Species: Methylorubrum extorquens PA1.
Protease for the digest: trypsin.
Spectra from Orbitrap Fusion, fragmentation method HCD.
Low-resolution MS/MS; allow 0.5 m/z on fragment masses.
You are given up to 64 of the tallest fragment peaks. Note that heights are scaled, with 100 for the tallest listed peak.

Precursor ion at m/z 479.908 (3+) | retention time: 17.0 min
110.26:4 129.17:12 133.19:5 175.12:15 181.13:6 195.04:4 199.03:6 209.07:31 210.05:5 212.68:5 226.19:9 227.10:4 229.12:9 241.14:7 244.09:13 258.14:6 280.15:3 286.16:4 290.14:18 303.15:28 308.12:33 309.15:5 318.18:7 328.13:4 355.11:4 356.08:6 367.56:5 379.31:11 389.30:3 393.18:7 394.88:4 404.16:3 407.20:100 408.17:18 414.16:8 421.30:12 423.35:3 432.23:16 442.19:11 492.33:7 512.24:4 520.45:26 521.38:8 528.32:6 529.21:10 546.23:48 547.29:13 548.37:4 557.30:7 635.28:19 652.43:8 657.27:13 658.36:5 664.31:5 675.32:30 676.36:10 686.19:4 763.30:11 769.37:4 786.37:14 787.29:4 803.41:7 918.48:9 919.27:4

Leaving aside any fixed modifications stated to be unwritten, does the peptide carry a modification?
No, none.

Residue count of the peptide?
The peptide has 12 residues.

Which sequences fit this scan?
HAVVIDQENEQR (99%)

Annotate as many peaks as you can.
407.20 is b4, 546.23 is y4, 308.12 is b3, 209.07 is b2, 675.32 is y5, 303.15 is y2, 635.28 is b6, 408.17 is b4 13C, 290.14 is b3-H2O, 432.23 is y3, 175.12 is y1, 657.27 is y5-H2O, 547.29 is y4 13C, 763.30 is b7, 529.21 is y4-NH3, 676.36 is y5 13C, 918.48 is y7, 414.16 is y3-H2O, 492.33 is a5, 803.41 is y6, 318.18 is b6^2+, 528.32 is y4-H2O, 181.13 is a2, 658.36 is y5-H2O 13C, 286.16 is y2-NH3, 280.15 is a3, 389.30 is b4-H2O

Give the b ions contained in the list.
b2, b3, b4, b6 and b7.